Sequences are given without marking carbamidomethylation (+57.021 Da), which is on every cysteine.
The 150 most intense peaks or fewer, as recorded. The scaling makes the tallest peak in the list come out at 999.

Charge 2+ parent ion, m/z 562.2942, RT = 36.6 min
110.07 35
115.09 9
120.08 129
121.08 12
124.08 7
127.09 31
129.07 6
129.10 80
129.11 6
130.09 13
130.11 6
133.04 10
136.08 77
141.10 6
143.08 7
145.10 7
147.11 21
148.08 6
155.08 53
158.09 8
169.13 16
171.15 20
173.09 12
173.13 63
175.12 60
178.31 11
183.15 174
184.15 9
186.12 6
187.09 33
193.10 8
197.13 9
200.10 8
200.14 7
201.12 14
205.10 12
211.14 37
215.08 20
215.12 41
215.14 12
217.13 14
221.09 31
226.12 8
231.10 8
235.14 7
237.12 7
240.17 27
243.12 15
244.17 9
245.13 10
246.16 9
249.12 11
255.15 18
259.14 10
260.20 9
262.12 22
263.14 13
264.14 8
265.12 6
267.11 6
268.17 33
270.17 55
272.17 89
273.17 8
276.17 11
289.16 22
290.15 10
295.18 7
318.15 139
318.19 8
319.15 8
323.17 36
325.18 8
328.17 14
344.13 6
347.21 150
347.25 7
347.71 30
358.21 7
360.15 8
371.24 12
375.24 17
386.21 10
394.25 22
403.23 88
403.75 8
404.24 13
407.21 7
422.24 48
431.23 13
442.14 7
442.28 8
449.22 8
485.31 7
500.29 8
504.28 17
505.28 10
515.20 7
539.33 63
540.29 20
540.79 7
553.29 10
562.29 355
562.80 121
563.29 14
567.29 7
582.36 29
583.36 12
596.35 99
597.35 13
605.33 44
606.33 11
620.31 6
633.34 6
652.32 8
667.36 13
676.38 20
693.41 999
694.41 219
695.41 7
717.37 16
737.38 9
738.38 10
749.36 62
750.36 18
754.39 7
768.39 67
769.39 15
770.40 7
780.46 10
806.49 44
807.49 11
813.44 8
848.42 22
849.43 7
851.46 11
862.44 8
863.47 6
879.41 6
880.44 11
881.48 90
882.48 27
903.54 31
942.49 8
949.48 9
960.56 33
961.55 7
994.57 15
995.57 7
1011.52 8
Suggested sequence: KAYQEELSR (favoured)
Fragment ions:
- 175.12: y1+
- 375.24: y3+
- 504.28: y4+
- 200.14: b2+
- 620.31: b5+
- 749.36: b6+
- 862.44: b7+
- 949.48: b8+
- 158.09: y1-NH3+
- 245.13: y2-NH3+
- 358.21: y3-NH3+
- 237.12: b4-H2O++
- 553.29: precursor-H2O++
- 562.29: precursor++
- 129.11: R immonium
- 136.08: Y immonium
- 505.28: y4+ isotope
- 562.80: precursor++ isotope
- 750.36: b6+ isotope
Further peaks fit a co-eluting peptide: YGPLPGPAVPR, charge 2, m/z 562.32; its peaks: b2+ 221.09, y2+ 272.17, b3+ 318.15, y3+ 371.24, b4+ 431.23, y4+ 442.28, y5+ 539.33, y6+ 596.35, y7+ 693.41, y8+ 806.49, y9+ 903.54, y10+ 960.56

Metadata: Derived from Homo sapiens. The sample: strain: HEK293T; material: cells; genotype: overexpression of Flag-tagged Amuc_2172; treatment: bait: Flag-Amuc_2172; extract: anti-Flag immunoprecipitation. The protease used was trypsin. Fragmentation by HCD; spectra measured on Orbitrap Fusion Lumos.